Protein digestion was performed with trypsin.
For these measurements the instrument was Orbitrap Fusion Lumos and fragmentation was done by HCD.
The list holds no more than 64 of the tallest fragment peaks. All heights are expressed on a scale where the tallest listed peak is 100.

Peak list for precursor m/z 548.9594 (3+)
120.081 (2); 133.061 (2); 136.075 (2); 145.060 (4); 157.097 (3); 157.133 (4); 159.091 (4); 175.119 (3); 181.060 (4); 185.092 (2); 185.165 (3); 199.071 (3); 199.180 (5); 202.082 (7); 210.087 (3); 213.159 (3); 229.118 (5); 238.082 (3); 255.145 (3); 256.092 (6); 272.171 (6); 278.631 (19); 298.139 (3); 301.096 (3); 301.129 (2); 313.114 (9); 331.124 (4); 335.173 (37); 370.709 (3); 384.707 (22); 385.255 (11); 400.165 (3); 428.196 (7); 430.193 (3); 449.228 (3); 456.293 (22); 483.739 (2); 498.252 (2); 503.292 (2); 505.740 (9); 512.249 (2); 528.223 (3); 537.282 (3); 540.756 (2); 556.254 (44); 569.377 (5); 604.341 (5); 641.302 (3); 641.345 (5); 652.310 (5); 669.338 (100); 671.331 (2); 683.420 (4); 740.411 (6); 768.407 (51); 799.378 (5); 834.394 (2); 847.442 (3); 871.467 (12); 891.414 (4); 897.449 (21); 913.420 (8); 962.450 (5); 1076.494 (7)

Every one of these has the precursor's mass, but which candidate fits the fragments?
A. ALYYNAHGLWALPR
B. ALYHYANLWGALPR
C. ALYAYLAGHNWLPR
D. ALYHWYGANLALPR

Option D. Ion types: b and y; matched: 4 for A, 4 for B, 3 for C and 11 for D.

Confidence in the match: 0.99
Interpreted peaks: 175.119 -> y1 | 272.171 -> y2 | 385.255 -> y3 | 456.293 -> y4 | 569.377 -> y5 | 683.420 -> y6 | 671.331 -> b5 | 834.394 -> b6 | 891.414 -> b7 | 962.450 -> b8 | 1076.494 -> b9 | 255.145 -> y2-NH3 | 157.133 -> a2 | 136.075 -> immonium Y | 159.091 -> immonium W